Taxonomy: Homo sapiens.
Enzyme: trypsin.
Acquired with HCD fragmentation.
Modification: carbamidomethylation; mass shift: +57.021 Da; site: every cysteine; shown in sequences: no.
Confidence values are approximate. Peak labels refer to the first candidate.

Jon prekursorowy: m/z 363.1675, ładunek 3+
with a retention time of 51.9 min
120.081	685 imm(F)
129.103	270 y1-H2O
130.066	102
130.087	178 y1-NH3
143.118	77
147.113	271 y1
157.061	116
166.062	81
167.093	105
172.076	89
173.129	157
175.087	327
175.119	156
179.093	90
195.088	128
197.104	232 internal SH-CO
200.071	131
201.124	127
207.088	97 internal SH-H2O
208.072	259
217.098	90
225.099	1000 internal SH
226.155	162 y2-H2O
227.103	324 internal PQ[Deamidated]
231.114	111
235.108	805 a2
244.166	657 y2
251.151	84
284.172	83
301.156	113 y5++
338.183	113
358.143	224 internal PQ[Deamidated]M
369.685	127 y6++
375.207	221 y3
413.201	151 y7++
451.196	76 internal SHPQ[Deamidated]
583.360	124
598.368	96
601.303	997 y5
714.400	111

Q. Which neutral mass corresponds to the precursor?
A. The value is 1086.481 Da, the product of (m/z − 1.00728) and 3.

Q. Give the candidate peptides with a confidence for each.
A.
* DFSHPQ[Deamidated]MPK - 0.99